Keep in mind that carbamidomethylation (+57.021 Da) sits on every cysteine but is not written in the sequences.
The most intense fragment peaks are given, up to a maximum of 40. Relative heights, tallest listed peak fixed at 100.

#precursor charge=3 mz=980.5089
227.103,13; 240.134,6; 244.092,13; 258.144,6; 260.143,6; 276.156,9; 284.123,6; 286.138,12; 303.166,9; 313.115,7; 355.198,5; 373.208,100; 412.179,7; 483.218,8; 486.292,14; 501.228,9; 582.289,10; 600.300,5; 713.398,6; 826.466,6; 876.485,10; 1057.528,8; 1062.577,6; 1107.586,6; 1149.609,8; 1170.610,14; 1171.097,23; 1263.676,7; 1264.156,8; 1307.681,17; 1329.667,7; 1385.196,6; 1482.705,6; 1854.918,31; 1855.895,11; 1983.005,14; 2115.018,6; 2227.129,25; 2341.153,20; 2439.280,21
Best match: AVDQSVLLMKPDAELSASSVYNLLPEK with a sodium ion in place of a proton (+21.982 Da); the site is not settled [probable]
Organism: Homo sapiens
Ions assigned: y2+ +EK = 276.156; y3+ +P = 373.208; y4+ +L = 486.292; y7+ +YNL = 876.485; y9+ +SV = 1062.577; y10+ +S = 1149.609; y12+ +SA = 1307.681; y17+ = 1854.918; y18+ +K = 1983.005; y19++ +M = 1057.528; y21++ +LL = 1170.610; y22+ +V = 2439.280; y23++ +S = 1263.676; y25++ +DQ = 1385.196; b3+ +AVD = 286.138; b5+ +QS = 501.228; b6+ +V = 600.300; b8+ +LL = 826.466; b22+ = 2341.153; y3-H2O+ = 355.198; b5-H2O+ = 483.218; b6-H2O+ = 582.289; a3+ = 258.144; internal-PE = 227.103; internal-DQ = 244.092; internal-MK = 260.143

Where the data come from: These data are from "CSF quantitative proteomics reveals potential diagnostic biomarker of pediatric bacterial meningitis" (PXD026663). The sample was taken from Homo sapiens. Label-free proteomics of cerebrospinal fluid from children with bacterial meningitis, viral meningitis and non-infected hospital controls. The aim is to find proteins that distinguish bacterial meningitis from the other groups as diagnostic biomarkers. Conditions of this sample: material: cerebrospinal fluid. Proteolysis was carried out with trypsin. For these measurements the instrument was Q Exactive. Processing: isotope clusters collapsed and converted to charge 1; other peaks left as measured.